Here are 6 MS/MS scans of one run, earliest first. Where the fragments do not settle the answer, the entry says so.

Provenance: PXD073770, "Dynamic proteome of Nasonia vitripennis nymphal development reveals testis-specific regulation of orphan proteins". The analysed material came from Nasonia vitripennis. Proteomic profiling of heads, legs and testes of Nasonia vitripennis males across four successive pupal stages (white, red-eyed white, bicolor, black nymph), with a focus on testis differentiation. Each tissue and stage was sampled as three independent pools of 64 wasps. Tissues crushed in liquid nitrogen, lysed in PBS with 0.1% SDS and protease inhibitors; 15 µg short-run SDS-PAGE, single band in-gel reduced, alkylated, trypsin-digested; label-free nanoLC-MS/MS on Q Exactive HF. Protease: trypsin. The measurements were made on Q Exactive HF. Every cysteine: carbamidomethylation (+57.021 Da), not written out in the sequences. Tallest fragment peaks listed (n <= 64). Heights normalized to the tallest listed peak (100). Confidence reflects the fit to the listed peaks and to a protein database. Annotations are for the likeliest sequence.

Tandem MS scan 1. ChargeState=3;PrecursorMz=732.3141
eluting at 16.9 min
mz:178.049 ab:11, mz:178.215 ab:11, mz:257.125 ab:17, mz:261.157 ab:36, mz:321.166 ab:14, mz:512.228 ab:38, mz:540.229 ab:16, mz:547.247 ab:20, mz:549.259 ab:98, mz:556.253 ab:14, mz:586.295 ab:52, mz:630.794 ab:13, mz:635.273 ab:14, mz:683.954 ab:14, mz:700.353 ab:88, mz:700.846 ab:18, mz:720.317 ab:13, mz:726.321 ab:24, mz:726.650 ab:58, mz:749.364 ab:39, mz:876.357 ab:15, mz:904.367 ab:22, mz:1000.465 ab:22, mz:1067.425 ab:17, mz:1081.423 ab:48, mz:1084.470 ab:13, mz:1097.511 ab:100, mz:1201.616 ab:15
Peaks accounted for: -
Potential peptides: unassigned

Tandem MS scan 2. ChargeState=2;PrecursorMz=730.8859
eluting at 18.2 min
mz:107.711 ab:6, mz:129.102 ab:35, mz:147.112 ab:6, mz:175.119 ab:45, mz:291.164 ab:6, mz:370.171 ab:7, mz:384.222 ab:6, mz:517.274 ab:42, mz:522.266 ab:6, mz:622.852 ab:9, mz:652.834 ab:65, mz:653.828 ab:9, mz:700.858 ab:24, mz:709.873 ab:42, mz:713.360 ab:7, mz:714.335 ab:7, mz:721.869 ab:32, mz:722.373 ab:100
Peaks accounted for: -
Potential peptides: unassigned

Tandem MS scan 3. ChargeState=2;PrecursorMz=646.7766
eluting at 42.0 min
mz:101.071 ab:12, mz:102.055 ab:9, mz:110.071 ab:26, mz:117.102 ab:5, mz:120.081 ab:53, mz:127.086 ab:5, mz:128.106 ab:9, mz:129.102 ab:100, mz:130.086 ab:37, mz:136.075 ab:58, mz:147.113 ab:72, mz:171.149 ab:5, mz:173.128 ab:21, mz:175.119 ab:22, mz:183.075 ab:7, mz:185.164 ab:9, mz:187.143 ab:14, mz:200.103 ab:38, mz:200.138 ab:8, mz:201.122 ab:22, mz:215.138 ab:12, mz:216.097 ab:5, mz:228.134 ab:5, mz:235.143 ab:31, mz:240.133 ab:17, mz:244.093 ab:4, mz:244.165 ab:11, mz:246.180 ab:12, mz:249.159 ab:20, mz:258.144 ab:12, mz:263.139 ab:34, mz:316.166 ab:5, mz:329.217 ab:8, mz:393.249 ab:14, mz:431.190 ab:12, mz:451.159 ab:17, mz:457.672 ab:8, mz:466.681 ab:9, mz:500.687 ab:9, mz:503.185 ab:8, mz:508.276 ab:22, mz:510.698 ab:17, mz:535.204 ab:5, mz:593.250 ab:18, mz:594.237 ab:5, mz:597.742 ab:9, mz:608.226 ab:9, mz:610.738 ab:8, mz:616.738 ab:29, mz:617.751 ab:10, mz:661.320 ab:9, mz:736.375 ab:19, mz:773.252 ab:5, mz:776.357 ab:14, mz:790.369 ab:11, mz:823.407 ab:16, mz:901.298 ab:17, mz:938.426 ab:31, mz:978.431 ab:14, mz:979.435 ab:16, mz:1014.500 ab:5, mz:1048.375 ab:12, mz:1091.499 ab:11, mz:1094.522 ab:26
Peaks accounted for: -
Potential peptides: no confident match

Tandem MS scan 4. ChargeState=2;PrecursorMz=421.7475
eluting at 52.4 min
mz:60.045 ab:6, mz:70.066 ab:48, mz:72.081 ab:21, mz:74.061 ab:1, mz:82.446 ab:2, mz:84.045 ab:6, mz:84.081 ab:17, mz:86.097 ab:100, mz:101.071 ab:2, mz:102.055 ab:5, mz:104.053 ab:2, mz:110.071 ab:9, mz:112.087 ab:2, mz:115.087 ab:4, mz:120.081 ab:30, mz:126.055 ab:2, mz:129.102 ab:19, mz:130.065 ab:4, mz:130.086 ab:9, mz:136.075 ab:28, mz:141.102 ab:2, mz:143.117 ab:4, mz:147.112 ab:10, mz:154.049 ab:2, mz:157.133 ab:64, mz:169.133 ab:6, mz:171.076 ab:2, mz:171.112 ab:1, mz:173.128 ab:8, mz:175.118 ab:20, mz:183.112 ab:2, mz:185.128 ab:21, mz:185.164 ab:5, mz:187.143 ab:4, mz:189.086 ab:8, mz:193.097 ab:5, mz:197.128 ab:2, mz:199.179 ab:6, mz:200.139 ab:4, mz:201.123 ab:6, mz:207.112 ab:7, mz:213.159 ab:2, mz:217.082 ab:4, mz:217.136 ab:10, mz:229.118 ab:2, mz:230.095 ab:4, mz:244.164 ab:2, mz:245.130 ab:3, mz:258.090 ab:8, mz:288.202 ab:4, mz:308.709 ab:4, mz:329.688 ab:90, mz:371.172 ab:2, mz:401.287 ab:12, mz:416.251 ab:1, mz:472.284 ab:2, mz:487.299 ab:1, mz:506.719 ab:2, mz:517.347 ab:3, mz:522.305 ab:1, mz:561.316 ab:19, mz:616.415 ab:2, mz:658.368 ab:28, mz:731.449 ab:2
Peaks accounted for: 175.118 is y1, 288.202 is y2, 401.287 is y3, 561.316 is y4, 658.368 is y5, 329.688 is y5(2+), 185.128 is b2, 157.133 is a2, 230.095 is int PC-28, 258.090 is int PC, 371.172 is int LPC, 70.066 is imm(P), 86.097 is imm(L/I), 112.087 is imm(R-17)
Potential peptides:
- ALPCLIR: 0.75

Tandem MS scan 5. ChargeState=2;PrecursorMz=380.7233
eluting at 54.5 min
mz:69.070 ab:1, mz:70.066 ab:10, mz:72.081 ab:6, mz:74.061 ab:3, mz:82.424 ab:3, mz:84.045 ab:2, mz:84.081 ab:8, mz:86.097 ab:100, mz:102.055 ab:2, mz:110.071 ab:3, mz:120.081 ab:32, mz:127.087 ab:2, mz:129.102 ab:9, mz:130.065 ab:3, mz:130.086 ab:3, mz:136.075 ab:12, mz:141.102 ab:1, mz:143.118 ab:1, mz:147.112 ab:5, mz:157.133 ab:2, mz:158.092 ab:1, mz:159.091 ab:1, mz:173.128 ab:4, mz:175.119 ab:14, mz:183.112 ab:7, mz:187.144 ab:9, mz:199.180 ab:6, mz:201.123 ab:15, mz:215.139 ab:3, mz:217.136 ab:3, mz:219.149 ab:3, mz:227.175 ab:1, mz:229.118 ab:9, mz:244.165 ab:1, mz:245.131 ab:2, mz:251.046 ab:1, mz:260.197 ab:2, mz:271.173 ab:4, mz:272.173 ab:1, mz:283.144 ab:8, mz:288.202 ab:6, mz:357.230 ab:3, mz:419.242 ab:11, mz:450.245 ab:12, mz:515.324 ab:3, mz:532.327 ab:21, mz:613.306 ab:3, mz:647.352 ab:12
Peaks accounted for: -
Potential peptides: no reliable match

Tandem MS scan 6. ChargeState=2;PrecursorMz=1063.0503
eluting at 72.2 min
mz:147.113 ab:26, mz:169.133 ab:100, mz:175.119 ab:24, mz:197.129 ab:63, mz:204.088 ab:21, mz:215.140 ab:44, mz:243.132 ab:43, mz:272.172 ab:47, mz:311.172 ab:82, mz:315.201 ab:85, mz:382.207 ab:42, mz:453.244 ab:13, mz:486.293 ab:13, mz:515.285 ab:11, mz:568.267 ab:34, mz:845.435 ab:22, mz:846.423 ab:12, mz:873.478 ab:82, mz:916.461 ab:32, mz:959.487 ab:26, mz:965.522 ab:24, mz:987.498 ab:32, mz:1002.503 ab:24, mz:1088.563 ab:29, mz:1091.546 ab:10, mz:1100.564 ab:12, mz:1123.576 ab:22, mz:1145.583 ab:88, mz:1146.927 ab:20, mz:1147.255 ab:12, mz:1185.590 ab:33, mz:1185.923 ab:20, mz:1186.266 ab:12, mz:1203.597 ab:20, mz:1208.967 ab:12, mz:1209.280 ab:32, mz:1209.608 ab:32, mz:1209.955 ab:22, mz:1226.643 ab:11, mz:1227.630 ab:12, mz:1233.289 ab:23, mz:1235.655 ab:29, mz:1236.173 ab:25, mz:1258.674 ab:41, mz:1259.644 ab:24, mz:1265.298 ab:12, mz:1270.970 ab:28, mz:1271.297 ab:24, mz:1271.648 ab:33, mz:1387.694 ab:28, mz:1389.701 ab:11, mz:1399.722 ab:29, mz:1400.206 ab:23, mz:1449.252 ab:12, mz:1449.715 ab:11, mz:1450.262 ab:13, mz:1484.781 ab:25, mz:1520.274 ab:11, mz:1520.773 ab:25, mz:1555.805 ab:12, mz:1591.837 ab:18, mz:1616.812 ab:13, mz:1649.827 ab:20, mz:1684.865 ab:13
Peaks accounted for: -
Potential peptides: no reliable match